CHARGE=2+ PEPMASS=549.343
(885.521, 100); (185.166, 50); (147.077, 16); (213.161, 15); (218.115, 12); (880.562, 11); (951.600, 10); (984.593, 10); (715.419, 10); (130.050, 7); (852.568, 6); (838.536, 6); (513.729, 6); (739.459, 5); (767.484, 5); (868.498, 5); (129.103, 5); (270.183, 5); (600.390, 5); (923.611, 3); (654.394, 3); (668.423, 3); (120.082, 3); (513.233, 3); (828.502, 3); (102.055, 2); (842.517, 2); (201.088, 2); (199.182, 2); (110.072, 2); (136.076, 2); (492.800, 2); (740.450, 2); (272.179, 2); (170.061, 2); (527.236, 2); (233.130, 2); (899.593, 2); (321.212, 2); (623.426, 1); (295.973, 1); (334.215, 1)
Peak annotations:
- 130.050: y1-17
- 147.077: y1
- 185.166: a2
- 201.088: y2-17
- 213.161: b2
- 218.115: y2
- 270.183: b3
- 492.800: y9^2+
- 600.390: y5
- 654.394: b6
- 715.419: y6
- 767.484: b7
- 828.502: y7
- 852.568: a8
- 868.498: y8-17
- 880.562: b8
- 885.521: y8
- 923.611: a9
- 951.600: b9
- 984.593: y9
Possible identities:
  LVGLDRLLAQ (high)
Modifications: none; Elemental formula: C49H88N14O14; Monoisotopic mass: 1096.6604 Da; Intensity explained: 83%; Precursor neutral mass: 1096.671 Da; Termini: one end was not made by the enzyme

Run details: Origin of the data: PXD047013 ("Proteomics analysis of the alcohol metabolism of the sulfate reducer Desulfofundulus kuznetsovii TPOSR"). Taxon: Desulfofundulus sp. TPOSR. Sample details: strain: TPOSR (DSM 110707); genome: GCF_011393055.1; material: cells; treatment: methanol (20 mM) as electron donor; time: mid-exponential phase. Digestion was done with trypsin. Instrument and fragmentation method: Orbitrap Exploris 480, HCD.